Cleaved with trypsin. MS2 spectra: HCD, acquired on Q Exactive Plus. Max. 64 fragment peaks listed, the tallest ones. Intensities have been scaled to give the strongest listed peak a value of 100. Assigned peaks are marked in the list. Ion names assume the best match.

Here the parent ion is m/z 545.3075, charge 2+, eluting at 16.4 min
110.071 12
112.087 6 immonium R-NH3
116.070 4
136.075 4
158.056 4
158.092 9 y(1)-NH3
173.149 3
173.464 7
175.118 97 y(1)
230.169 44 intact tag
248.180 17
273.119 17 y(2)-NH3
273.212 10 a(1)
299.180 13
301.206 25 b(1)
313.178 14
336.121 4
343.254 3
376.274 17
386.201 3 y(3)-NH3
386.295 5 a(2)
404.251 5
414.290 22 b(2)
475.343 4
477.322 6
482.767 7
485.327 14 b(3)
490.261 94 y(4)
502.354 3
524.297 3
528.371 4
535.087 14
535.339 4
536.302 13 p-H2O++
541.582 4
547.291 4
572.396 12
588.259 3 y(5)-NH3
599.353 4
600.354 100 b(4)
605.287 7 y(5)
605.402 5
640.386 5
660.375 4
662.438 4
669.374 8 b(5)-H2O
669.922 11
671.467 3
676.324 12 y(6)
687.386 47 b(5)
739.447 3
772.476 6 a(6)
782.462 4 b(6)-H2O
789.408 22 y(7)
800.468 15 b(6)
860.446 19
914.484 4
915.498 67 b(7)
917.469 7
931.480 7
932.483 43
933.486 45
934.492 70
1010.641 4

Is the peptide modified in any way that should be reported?
Reportable modification: yes; a TMT 6/10/11-plex tag on the N-terminus.

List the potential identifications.
[+229.1629]-ALADSLDR (prob. 0.99)

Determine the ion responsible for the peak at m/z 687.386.
The ion b(5) gives the peak at m/z 687.386; it corresponds to the first 5 residues (ALADS), charge 1+.

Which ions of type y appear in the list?
y1, y4, y5, y6 and y7.

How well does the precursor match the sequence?
The computed m/z is 545.3087; the error is therefore -2.2 ppm.

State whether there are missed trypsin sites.
Missed sites: 0.